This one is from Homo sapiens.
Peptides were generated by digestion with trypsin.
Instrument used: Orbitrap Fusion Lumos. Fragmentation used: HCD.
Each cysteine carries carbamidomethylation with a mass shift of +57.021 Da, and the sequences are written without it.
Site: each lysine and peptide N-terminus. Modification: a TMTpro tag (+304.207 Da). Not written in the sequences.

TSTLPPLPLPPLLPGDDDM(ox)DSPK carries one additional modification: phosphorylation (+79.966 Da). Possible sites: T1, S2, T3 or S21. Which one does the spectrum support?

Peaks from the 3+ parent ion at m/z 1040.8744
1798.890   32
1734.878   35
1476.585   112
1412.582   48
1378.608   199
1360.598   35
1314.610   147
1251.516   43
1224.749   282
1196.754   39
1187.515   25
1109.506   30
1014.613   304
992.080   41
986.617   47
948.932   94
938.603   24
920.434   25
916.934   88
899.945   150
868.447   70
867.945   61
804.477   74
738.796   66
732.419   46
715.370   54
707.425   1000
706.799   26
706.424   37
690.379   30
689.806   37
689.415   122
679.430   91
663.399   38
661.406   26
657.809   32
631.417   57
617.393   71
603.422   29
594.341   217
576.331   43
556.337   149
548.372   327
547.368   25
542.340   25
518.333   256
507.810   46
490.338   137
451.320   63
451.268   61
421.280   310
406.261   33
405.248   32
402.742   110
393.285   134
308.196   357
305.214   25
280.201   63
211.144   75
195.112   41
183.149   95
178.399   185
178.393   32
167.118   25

Localization to S21 is in line with b(4) at 707.425, b(7) at 1014.613 and b(9) at 1224.749; localization to T3 is not. b(4) at 707.425, b(7) at 1014.613 and b(9) at 1224.749 can be explained by S21 but not by S2. Placement on S21 fits b(4) at 707.425, b(7) at 1014.613 and b(9) at 1224.749; placement on T1 does not. The modification lies on S21, hence TSTLPPLPLPPLLPGDDDM(ox)DS(ph)PK.

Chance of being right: 99%
Peak identities: 167.118 internal-PP-CO | 183.149 internal-LP-CO | 195.112 internal-PP | 211.144 internal-LP | 305.214 tag ion | 308.196 internal-LPP | 405.248 internal-PPLP | 406.261 b(1) | 421.280 internal-LPPL | 451.320 y(1) | 518.333 internal-PPLPL | 548.372 y(2) | 576.331 b(3)-H2O | 594.341 b(3) | 617.393 y(3)-H3PO4 | 631.417 internal-PLPPLL | 679.430 a(4) | 689.415 b(4)-H2O | 689.806 y(10)-H3PO4^2+ | 706.799 y(10)-CH4SO^2+ | 707.425 b(4) | 715.370 y(3) | 732.419 y(4)-H3PO4 | 738.796 y(10)^2+ | 804.477 b(5) | 899.945 y(14)-H3PO4^2+ | 916.934 y(14)-CH4SO^2+ | 948.932 y(14)^2+ | 986.617 a(7) | 1014.613 b(7) | 1109.506 y(7)-H3PO4 | 1196.754 a(9) | 1224.749 b(9) | 1378.608 y(10)-H3PO4 | 1412.582 y(10)-CH4SO | 1476.585 y(10) | 1798.890 y(14)-H3PO4